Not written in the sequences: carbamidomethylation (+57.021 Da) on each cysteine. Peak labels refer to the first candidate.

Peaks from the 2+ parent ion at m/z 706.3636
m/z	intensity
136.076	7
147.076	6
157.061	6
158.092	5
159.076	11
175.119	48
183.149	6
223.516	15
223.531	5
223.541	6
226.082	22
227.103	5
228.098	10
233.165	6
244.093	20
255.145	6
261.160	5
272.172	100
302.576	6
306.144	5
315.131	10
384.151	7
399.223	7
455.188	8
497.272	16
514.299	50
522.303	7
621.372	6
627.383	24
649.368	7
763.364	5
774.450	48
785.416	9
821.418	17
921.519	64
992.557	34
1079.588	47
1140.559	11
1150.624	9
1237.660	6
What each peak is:
* 175.119 = y1 +R
* 514.299 = y4 +PLE
* 627.383 = y5 +L
* 774.450 = y6 +F
* 921.519 = y7 +F
* 992.557 = y8 +A
* 1079.588 = y9 +S
* 1150.624 = y10 +A
* 1237.660 = y11 +S
* 158.092 = y1-NH3
* 497.272 = y4-NH3
* 157.061 = b2-H2O
* 244.093 = b3-H2O
* 315.131 = b4-H2O
* 147.076 = a2
* 159.076 = internal SA
* 233.165 = internal FL-CO
* 261.160 = internal FL
* 306.144 = internal SAF
Putative peptide: SSSASAFFLPLER (99%)
Elemental formula: C64H98N16O20; Monoisotopic mass: 1410.7143 Da; Explained intensity: 61%; Bond coverage: 9 of 12; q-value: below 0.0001; Species: Cajanus cajan; Order taken from the database: P10-E12

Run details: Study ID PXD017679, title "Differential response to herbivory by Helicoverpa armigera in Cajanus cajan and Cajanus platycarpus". Sample: Cajanus cajan. Sample conditions: material: leaf. Peptides were produced with trypsin as the protease. Instrument: Q Exactive HF.